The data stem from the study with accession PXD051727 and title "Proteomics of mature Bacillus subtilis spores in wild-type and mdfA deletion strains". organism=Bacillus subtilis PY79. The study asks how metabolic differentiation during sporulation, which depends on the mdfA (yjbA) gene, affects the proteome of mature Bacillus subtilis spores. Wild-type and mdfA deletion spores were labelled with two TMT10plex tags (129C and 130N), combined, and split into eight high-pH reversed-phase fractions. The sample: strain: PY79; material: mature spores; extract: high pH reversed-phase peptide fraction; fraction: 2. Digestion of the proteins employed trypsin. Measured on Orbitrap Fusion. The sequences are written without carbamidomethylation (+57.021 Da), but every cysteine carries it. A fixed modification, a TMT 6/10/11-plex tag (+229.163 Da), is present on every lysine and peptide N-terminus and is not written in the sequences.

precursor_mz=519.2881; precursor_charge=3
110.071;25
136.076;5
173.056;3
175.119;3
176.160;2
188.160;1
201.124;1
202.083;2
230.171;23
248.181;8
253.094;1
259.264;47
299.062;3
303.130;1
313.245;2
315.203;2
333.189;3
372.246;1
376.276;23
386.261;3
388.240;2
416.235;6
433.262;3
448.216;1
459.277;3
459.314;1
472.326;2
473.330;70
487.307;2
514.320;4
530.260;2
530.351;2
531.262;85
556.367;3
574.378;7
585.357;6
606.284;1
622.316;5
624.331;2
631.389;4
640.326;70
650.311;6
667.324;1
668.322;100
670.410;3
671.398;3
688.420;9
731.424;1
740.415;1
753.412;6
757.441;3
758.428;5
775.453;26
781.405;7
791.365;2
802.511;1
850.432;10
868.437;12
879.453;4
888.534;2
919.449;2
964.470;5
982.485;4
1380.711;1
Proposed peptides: {"GEDHISNTPK": 0.99}
Modifications: only the fixed ones
Cleavages seen: 8 of 9
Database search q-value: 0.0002
Source protein: Glutamate--tRNA ligase (gltX, P22250)
Stretches of unproven order: G1-E2
Peak assignments: 110.071 immonium H; 201.124 internal IS; 202.083 internal SN; 230.171 cleaved tag; 253.094 internal DH; 303.130 internal SNT; 376.276 y1; 388.240 a2; 416.235 b2; 473.330 y2; 531.262 b3; 556.367 y3-H2O; 574.378 y3; 640.326 a4; 650.311 b4-H2O; 668.322 b4; 670.410 y4-H2O; 671.398 y4-NH3; 688.420 y4; 753.412 a5; 757.441 y5-H2O; 758.428 y5-NH3; 775.453 y5; 781.405 b5; 850.432 b6-H2O; 868.437 b6; 888.534 y6; 964.470 b7-H2O; 982.485 b7